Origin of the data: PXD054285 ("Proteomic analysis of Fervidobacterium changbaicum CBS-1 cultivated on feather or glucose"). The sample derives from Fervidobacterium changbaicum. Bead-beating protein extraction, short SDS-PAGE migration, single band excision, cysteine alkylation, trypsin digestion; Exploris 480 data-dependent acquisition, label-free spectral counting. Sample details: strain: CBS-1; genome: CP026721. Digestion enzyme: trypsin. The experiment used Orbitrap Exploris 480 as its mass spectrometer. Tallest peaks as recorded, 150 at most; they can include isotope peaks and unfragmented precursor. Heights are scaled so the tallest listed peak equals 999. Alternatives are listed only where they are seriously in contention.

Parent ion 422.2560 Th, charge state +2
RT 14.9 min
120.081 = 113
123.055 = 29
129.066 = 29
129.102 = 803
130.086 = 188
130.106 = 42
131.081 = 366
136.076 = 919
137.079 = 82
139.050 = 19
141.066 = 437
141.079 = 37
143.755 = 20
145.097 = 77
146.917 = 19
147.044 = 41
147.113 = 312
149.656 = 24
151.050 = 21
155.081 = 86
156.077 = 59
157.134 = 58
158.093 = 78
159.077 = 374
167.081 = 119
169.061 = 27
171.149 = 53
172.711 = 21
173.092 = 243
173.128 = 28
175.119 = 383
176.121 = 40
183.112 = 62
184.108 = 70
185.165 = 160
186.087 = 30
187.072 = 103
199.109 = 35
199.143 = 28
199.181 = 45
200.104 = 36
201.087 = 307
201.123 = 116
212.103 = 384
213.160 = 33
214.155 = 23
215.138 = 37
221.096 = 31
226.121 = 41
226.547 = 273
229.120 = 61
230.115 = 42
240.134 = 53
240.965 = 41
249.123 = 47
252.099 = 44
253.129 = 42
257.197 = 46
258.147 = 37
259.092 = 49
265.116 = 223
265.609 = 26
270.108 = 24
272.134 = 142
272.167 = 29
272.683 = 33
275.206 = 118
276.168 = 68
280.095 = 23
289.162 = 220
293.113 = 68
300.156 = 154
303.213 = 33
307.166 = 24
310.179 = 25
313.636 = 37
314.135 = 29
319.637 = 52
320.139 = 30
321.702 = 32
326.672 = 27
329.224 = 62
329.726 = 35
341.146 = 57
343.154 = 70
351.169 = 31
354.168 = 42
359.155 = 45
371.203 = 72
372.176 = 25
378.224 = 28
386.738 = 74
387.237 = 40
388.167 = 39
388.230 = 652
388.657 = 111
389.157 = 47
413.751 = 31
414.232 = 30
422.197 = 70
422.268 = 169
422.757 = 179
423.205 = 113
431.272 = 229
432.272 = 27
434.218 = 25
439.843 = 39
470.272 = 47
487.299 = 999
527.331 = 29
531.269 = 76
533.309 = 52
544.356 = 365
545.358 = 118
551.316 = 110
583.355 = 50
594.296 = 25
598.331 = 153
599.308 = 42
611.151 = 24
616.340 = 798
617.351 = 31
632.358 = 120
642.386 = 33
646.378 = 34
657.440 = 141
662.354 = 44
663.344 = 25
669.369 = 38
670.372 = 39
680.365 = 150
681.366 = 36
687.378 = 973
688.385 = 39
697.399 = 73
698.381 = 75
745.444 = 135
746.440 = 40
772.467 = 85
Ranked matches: {"ADIIQKR": "90%"}
Mods: none
Chemical formula: C36H66N12O11
Error: +0.1 ppm
Backbone bonds with an ion: 6 of 6
Species: Fervidobacterium changbaicum
Identified fragments: 175.119 = y1; 303.213 = y2; 431.272 = y3; 544.356 = y4; 272.683 = y4 2+; 657.440 = y5; 329.224 = y5 2+; 772.467 = y6; 386.738 = y6 2+; 187.072 = b2; 300.156 = b3; 158.093 = y1-NH3; 527.331 = y4-NH3; 378.224 = y6-NH3 2+; 169.061 = b2-H2O; 159.077 = a2; 176.121 = y1 iso1; 329.726 = y5 2+ iso1; 387.237 = y6 2+ iso1; 432.272 = y3 iso1; 545.358 = y4 iso1
Probably co-isolated: GTAEVVNR [z=2] - 230.115 = b3; 289.162 = y2; 359.155 = b4; 388.230 = y3; 487.299 = y4; 616.340 = y5; 687.378 = y6